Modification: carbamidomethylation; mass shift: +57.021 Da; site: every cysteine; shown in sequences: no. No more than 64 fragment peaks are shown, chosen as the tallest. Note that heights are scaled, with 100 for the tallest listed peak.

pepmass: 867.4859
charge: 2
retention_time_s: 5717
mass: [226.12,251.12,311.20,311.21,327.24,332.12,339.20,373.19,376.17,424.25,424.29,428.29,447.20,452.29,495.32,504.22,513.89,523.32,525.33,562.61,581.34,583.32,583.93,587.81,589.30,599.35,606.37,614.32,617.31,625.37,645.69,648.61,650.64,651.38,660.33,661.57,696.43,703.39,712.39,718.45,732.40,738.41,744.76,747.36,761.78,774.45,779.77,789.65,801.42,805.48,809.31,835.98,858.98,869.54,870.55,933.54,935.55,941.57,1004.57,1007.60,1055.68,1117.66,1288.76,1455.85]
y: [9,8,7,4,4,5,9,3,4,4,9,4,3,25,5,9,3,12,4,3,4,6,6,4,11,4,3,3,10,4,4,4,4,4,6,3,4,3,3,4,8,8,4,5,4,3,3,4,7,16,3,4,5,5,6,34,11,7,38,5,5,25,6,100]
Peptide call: FMPAGLIAGASLLM(+15.99)VVK
Conf.: 0.99
Lower-ranked matches: none in contention
Calculated mass: 1732.9620 Da | Precursor mass error: -2.7 ppm | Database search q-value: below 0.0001 | Organism: Bos taurus | Measured neutral mass: 1732.957 Da | Order not shown by the fragments: F1-M2, G9-A10, L12-K17
Ions assigned:
mz,ion
327.24,y3-H2O
339.20,internal PAGL
376.17,b3
447.20,b4
452.29,internal PAGLI
504.22,b5
523.32,internal PAGLIA
617.31,b6
712.39,b7-H2O
718.45,y6
801.42,b8
805.48,y7
869.54,y9-CH4SO
870.55,y9-CH4SO+i
933.54,y9
1004.57,y10
1117.66,y11
1455.85,y15

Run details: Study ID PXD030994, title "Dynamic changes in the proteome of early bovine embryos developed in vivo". Source species: Bos taurus. Embryo pools lysed, reduced, alkylated and Trypsin/LysC digested with PreOmics iST kit; one embryo-equivalent (~300 ng) on Aurora C18 nanoLC column, 120 min gradient, timsTOF Pro DDA-PASEF; spectral counting quantification. Sample details: strain: Holstein (donor dams); material: pooled embryos; setting: developed in vivo; time: 8-12 cell stage. Digestion enzyme: trypsin. These spectra were measured on timsTOF Pro.